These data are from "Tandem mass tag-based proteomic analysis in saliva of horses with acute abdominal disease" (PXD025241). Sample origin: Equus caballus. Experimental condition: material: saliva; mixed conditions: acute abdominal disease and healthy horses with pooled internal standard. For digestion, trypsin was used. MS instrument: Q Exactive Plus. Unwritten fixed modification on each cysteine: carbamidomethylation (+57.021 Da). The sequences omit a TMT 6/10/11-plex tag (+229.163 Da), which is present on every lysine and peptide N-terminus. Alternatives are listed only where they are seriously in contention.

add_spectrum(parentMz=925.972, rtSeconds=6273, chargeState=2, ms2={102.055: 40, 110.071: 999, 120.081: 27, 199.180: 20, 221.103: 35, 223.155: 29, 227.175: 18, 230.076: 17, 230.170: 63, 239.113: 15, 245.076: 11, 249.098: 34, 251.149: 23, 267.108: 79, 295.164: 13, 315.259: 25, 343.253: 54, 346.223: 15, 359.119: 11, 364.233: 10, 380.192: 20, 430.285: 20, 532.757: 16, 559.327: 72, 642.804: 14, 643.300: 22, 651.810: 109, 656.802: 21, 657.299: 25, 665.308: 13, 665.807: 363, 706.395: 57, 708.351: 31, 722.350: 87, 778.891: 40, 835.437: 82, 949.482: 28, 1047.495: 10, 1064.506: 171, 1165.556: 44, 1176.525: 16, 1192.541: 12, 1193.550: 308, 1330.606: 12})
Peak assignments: y2 (295.16); b1 (343.25); b2 (430.29); b3 (559.33); b4 (706.40); b5 (835.44); b6 (949.48); b7 (1064.51); b8 (1193.55); b9 (1330.61); b9 2+ (665.81); b10 2+ (722.35); b11 2+ (778.89); b8-NH3 (1176.53); b9-H2O 2+ (656.80); b9-NH3 2+ (657.30); a1 (315.26); a8 (1165.56); int. II-CO (199.18); int. HI-CO (223.16); int. II (227.18); int. ND (230.08); int. EH-CO (239.11); int. DE (245.08); int. EH-H2O (249.10); int. HI (251.15); int. EH (267.11); int. END (359.12); int. HII (364.23); int. EHI (380.19); imm E (102.06); imm H (110.07); imm F (120.08); cleaved tag (230.17)
Top candidate: ISEFENDEHIILY (confidence 99%)
Modifications: only the fixed ones
Calculated mass: 1849.9301 Da
Share of listed intensity explained: 91%
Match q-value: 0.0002
Measured neutral mass: 1849.929 Da
Peptide ends: one end was not made by the enzyme
Order not shown by the fragments: L12-Y13